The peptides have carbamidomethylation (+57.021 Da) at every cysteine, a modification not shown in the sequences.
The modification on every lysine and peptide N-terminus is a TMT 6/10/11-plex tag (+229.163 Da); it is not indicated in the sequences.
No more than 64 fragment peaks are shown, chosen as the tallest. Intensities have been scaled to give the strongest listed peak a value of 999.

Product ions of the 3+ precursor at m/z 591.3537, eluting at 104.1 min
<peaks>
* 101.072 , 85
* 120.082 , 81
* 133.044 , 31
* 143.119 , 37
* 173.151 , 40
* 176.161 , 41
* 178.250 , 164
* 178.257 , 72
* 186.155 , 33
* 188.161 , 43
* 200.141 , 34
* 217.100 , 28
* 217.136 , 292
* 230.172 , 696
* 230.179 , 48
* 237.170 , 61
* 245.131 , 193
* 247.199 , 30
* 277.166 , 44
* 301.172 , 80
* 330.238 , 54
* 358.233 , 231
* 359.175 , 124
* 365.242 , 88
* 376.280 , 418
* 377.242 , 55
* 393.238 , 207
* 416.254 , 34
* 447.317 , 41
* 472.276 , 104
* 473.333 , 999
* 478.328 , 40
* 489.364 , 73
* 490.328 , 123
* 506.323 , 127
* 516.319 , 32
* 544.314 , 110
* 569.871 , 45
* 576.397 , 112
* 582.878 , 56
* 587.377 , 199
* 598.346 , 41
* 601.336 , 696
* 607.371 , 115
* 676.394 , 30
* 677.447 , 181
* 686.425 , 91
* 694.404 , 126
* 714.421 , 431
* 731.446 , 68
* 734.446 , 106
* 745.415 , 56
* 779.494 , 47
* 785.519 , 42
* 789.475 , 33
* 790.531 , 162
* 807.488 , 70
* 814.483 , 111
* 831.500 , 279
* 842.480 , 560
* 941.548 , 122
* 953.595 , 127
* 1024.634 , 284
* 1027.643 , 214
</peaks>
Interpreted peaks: 101.072: Q immonium, 120.082: F immonium, 217.136: internal-PF-CO, 230.172: intact tag, 237.170: y_2²⁺, 245.131: internal-PF, 330.238: a_1, 358.233: b_1, 359.175: internal-PFN, 376.280: y_1, 416.254: y_5²⁺, 472.276: y_10³⁺, 473.333: y_2, 516.319: a_2, 544.314: b_2, 587.377: y_3, 601.336: b_3, 686.425: a_4, 714.421: b_4, 734.446: y_4, 814.483: a_5, 831.500: y_5, 842.480: b_5, 941.548: b_6
Proposed sequence: QWGIQVPFNPK (high, 99%)
Formula: C79[13C]8H132N18[15N]2O19 | Calculated monoisotopic mass: 1771.0187 Da | Error: +11.6 ppm | Intensity explained: 65% | Backbone bonds with an ion: 10 of 10 | Observed mass: 1771.039 Da | Specificity: one end was not made by the enzyme | Residues whose order the peaks leave open: none

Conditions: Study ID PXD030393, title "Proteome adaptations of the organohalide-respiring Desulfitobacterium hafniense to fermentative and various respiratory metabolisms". Organism(s): Desulfitobacterium hafniense DCB-2. Proteolysis: trypsin. MS/MS on Orbitrap Fusion Lumos, fragmentation by HCD.